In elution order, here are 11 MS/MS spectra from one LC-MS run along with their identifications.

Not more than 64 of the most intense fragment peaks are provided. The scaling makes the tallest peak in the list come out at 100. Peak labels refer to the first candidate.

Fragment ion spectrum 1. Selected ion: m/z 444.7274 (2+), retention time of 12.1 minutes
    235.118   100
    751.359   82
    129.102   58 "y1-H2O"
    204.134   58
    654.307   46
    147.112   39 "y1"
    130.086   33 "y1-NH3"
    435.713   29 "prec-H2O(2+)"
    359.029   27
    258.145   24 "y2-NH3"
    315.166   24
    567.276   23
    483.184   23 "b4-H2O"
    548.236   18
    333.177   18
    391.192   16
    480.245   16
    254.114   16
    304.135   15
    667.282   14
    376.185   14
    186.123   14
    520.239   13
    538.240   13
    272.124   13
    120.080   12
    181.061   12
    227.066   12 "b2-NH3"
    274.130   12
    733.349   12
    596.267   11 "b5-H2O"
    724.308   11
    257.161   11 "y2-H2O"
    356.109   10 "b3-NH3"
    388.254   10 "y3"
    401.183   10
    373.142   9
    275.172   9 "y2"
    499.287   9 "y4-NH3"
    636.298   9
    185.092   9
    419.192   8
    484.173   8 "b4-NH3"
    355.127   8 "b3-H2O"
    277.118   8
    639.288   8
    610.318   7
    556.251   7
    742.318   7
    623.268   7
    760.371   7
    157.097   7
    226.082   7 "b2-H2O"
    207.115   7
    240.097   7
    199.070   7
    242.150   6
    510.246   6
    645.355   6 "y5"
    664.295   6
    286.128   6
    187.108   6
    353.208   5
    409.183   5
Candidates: {"QDEQLQK": 0.90}
Another precursor seems to contribute: HPSSFEGK [z=2] - 204.134 -> y2, 235.118 -> b2, 333.177 -> y3, 409.183 -> b4, 480.245 -> y4, 556.251 -> b5, 567.276 -> y5, 654.307 -> y6, 742.318 -> b7, 751.359 -> y7

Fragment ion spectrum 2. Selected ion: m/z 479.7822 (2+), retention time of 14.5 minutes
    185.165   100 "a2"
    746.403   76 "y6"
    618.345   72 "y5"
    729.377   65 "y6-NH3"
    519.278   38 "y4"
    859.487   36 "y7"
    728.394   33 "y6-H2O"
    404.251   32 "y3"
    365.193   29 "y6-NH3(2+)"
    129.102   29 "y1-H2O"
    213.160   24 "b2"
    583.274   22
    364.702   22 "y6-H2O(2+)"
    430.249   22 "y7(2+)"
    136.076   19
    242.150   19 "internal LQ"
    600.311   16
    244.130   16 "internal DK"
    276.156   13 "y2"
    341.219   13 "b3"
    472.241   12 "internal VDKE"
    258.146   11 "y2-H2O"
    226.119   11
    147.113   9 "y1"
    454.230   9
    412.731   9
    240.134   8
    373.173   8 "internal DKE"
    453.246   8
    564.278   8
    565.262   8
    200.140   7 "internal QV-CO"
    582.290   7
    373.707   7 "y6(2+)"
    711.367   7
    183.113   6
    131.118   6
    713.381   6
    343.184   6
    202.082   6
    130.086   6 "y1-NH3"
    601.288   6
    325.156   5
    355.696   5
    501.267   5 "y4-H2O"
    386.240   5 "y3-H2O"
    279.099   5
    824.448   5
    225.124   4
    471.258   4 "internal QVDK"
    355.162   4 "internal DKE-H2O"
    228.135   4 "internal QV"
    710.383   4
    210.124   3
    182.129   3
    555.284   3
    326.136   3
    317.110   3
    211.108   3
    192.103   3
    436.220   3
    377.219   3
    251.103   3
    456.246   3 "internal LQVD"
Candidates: {"VLQVDKEK": 0.99}

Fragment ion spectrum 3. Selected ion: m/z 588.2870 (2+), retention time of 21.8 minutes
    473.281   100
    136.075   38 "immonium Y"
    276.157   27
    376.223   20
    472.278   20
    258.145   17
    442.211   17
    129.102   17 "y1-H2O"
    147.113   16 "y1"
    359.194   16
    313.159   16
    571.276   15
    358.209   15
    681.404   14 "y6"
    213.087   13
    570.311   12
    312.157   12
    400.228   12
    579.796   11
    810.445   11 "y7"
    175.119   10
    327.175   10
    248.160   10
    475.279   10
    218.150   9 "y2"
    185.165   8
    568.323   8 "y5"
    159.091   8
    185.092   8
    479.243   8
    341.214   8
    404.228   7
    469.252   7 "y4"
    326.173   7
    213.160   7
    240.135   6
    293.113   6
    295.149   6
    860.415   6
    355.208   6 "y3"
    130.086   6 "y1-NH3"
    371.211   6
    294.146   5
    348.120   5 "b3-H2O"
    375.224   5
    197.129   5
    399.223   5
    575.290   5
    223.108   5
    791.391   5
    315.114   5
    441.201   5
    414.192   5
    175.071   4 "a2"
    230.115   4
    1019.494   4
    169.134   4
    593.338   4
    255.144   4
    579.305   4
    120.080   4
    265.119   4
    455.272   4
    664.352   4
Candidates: {"DSYELVNHAK": 0.99}

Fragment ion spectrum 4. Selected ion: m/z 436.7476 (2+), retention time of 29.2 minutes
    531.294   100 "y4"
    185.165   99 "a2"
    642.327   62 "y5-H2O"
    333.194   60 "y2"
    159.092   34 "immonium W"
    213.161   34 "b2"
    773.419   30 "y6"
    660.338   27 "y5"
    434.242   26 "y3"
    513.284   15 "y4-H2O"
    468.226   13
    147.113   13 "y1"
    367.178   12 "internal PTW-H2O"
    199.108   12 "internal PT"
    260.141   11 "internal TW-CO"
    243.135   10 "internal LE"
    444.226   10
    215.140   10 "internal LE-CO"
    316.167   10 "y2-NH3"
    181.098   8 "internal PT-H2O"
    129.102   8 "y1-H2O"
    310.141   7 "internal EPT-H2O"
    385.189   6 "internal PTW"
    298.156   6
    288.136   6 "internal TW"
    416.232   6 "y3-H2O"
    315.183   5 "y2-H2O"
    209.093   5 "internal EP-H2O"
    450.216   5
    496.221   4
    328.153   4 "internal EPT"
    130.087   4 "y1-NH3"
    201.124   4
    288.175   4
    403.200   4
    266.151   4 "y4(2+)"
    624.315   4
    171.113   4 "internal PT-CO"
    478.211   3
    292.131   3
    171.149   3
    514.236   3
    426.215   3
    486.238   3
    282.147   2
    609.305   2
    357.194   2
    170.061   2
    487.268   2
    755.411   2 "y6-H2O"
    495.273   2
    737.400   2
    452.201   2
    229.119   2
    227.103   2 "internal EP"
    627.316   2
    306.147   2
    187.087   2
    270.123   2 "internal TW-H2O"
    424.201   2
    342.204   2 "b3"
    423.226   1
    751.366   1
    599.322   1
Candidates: {"VLEPTWK": 0.99}

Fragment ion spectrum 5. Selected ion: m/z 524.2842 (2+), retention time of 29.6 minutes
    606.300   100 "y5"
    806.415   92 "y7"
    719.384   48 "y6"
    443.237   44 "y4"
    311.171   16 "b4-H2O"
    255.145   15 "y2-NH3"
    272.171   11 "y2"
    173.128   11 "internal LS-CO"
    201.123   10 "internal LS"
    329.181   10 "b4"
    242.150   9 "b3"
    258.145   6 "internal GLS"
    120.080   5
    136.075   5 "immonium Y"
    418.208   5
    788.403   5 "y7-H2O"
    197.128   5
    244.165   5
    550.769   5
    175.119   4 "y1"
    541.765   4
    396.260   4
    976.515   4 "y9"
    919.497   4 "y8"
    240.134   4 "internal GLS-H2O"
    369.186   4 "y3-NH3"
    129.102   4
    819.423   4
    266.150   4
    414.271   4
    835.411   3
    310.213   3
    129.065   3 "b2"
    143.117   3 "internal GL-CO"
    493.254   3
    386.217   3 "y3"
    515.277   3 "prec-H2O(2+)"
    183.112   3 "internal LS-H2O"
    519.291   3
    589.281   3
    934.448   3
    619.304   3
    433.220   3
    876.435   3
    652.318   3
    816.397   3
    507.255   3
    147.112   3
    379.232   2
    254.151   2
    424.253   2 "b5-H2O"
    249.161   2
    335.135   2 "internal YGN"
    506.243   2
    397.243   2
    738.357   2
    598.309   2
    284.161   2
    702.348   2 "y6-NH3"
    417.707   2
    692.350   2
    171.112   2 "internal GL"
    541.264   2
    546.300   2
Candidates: {"AGLSLYGNPR": 0.99}

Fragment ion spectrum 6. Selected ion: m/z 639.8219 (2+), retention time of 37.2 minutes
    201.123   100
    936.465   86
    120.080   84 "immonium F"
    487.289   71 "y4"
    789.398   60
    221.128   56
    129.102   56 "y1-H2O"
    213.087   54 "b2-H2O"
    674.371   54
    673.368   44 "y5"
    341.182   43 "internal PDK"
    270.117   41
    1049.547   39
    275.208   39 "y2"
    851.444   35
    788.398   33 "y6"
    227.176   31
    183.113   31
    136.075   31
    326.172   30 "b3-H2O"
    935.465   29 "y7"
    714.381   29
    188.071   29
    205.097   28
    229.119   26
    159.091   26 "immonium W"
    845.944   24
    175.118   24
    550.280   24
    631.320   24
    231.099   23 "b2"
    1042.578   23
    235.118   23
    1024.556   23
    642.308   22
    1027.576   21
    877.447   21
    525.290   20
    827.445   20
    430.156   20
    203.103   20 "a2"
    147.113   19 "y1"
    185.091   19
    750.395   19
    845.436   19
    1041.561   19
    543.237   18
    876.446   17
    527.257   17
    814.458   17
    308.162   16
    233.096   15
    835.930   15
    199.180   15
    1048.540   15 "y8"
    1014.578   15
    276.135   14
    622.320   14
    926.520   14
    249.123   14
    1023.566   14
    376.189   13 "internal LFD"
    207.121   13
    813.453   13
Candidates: {"ETLFDWPDKK": 0.99}

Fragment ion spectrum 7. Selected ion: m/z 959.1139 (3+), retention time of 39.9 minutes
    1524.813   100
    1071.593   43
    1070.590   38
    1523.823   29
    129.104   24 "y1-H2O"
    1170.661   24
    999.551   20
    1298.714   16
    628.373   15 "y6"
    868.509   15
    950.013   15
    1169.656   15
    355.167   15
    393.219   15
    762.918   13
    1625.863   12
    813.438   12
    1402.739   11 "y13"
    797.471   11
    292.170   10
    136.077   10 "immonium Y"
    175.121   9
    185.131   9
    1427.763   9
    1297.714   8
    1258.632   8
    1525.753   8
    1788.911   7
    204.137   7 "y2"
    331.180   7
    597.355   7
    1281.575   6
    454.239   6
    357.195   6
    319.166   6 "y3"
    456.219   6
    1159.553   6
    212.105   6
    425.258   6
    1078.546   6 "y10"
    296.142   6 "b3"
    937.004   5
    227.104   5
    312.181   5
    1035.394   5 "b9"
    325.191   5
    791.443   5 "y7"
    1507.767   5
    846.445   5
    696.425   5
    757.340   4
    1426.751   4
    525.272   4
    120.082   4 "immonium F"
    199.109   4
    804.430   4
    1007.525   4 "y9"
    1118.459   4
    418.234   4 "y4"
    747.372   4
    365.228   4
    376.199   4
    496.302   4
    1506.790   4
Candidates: {"GTHM[+15.9949]ENAYDFYKPNLASEYPLVDGK": 0.90}

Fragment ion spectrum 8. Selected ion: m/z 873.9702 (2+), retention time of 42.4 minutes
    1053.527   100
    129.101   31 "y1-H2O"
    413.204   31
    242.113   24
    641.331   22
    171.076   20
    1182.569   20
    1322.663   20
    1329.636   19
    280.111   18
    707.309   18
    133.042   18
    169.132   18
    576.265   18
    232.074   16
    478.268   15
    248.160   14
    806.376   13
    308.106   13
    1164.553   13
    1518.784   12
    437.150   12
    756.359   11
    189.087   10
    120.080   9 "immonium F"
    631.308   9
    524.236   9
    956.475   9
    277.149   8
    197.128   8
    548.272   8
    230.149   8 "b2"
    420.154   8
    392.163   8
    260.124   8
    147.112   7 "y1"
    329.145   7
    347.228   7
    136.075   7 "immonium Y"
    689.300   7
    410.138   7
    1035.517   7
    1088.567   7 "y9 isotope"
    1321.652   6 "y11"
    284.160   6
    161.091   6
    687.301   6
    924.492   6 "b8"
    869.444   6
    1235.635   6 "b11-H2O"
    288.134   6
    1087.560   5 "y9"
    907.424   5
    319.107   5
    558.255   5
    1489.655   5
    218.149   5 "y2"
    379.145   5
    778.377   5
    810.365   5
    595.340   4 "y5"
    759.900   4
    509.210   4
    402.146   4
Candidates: {"TKPVSFYTDITYLAK": 0.90}
Another precursor seems to contribute: TSAC[+57.0215]FEPSLDYMVTK [z=2] - 189.087 -> b2, 248.160 -> y2, 260.124 -> b3, 347.228 -> y3, 420.154 -> b4, 478.268 -> y4, 641.331 -> y5, 756.359 -> y6, 956.475 -> y8, 1053.527 -> y9, 1182.569 -> y10, 1329.636 -> y11, 1489.655 -> y12

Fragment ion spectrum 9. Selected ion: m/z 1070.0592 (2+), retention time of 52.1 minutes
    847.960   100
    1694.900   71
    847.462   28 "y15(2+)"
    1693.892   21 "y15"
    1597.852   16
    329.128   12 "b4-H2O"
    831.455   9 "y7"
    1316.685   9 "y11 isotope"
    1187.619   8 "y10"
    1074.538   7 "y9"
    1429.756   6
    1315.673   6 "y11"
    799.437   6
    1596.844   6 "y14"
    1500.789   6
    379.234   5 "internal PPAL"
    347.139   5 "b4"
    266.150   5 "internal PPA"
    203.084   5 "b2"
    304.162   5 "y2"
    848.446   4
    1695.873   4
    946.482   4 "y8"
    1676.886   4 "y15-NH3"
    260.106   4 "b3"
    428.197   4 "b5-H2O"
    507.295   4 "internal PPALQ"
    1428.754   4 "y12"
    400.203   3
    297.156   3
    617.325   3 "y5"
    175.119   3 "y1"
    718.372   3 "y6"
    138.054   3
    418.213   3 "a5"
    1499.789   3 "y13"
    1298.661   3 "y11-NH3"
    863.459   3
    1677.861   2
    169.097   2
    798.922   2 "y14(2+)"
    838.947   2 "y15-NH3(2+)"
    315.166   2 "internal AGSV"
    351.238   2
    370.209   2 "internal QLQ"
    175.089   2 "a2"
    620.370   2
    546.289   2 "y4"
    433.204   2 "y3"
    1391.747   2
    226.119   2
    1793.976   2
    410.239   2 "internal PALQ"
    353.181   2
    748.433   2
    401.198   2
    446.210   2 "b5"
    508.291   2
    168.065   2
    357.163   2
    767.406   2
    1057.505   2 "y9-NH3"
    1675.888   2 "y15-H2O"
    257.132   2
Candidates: {"MAGSVPPALQLQDLTALEER": 0.99}

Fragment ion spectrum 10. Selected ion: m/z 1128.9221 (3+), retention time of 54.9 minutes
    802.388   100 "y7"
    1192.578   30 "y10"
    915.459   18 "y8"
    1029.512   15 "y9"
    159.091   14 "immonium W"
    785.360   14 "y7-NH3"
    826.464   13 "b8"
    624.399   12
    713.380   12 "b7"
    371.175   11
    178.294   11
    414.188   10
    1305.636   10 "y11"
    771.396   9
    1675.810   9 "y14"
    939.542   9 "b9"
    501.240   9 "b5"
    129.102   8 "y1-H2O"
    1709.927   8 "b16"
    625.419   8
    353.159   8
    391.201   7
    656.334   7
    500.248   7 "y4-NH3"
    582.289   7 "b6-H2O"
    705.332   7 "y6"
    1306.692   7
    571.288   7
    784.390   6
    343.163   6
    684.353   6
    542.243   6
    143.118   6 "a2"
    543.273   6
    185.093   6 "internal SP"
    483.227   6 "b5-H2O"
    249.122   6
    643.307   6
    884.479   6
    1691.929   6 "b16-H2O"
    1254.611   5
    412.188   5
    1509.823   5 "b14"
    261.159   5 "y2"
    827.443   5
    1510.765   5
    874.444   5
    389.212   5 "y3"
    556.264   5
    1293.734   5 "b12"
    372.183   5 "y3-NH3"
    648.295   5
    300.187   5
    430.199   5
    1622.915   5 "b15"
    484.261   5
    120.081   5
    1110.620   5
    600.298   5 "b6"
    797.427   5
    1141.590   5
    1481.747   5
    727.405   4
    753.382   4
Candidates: {"AVDQSVLLLKPESELSPSWIYNLPGMQQNK": 0.99}

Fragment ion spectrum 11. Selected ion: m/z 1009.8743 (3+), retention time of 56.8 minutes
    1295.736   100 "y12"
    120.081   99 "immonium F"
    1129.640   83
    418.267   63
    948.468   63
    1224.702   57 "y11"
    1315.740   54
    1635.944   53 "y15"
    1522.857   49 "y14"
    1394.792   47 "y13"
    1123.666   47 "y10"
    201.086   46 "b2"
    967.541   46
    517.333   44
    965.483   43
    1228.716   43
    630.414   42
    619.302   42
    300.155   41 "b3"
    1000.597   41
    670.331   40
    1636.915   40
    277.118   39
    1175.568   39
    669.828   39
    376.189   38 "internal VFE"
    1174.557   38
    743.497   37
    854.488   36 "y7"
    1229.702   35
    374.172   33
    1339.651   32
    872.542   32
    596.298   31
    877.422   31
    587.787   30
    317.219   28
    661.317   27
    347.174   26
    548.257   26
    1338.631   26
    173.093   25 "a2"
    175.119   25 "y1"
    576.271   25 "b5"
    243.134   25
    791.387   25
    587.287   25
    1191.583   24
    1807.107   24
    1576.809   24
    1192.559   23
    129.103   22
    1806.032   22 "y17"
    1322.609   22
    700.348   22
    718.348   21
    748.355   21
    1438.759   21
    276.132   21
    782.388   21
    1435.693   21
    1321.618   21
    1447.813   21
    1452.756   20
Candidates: {"EAVFEVSDTMIAVLQVATGVISTLQIHR": 0.90}
Another precursor seems to contribute: QFAPIHAEAPEFIEMSVEQEILVTGIK [z=3] - 276.132 -> b2, 317.219 -> y3, 418.267 -> y4, 517.333 -> y5, 630.414 -> y6, 743.497 -> y7, 872.542 -> y8, 965.483 -> b9, 1000.597 -> y9, 1129.640 -> y10, 1191.583 -> b11, 1228.716 -> y11, 1315.740 -> y12

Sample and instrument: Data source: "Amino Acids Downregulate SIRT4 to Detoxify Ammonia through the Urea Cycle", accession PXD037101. Sample source (organism): Mus musculus. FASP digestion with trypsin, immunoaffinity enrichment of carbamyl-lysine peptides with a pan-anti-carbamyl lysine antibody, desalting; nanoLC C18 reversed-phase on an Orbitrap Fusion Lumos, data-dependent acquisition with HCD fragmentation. The proteins underwent trypsin digestion. Acquisition details: instrument Orbitrap Fusion Lumos, fragmentation HCD.